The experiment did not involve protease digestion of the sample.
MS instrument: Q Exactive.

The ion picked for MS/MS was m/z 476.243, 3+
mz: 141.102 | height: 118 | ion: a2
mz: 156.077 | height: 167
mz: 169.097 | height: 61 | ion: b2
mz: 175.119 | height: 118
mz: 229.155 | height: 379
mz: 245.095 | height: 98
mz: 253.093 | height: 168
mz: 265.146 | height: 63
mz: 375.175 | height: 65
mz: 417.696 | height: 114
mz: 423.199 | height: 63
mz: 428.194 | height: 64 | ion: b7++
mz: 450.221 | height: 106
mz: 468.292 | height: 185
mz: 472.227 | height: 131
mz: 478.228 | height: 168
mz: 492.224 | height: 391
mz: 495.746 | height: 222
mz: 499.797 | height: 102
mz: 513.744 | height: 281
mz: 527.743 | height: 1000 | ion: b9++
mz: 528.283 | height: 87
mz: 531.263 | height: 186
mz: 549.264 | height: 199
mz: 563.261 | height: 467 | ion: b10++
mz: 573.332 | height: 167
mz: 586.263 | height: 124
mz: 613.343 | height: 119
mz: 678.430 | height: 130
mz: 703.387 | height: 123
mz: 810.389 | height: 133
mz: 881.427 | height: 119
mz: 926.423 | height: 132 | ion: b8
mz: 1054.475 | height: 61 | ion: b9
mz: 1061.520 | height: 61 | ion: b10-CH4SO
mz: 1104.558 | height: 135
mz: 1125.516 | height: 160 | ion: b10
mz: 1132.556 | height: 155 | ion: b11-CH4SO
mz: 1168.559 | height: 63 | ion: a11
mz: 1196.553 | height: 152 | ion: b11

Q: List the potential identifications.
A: APM[+15.9949]YYRGAQAAIV [99%]

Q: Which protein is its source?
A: Ras-related protein Rab-5A (Rab5a, Q9CQD1, Mus musculus), residues 86 to 98 (not unique: other genes encoding it, 2).

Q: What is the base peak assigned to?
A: The identity of the m/z 527.743 peak is b9++: the first 9 residues (APMYYRGAQ), charge 2+.